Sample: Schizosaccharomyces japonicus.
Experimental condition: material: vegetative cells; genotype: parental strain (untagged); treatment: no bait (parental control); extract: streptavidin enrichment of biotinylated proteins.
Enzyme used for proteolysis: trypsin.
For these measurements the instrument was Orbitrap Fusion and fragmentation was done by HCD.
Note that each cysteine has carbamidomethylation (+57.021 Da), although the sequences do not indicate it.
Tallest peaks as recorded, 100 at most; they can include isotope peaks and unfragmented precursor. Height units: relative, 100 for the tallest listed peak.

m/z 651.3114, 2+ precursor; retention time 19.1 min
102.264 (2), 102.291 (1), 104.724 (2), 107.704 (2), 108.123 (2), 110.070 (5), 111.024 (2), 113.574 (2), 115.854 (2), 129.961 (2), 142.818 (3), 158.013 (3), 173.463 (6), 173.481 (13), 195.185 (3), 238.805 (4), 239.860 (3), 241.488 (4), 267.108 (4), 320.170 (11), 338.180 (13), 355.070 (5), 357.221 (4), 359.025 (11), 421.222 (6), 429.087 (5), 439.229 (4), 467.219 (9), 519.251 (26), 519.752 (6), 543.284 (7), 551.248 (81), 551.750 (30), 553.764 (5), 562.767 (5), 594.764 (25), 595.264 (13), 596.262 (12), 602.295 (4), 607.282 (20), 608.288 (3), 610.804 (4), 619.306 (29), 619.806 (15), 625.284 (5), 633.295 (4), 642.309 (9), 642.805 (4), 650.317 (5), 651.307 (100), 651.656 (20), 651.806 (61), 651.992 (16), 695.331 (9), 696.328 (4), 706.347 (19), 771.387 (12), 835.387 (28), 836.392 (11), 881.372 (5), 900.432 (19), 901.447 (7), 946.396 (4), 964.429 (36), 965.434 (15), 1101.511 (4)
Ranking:
1) LSHEEVADM[+15.9949]VR (confidence 99%)
PTMs: oxidation on M9
Elemental formula: C53H88N16O20S
Calculated monoisotopic mass: 1300.6082 Da
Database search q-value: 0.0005
Taxon: Schizosaccharomyces japonicus
Peaks accounted for:
ion	m/z
y_3	421.222
y_5	607.282
y_6	706.347
y_7	835.387
y_8	964.429
y_9 2+	551.248
y_10 2+	594.764
b_3	338.180
b_4	467.219
b_6	695.331
y_3-CH4SO	357.221
y_5-CH4SO	543.284
y_8-CH4SO	900.432
y_9-CH4SO 2+	519.251
y_10-CH4SO 2+	562.767
b_3-H2O	320.170
a_4	439.229
p-CH4SO 2+	619.306
p-H2O 2+	642.309
p 2+	651.307
internal HE	267.108
imm. H	110.070
y_9-CH4SO 2+ isotope	519.752
y_9 2+ isotope	551.750
y_10 2+ isotope	595.264
y_5 isotope	608.288
p-CH4SO 2+ isotope	619.806
p 2+ isotope	651.806
b_6 isotope	696.328
y_7 isotope	836.392
y_8 isotope	965.434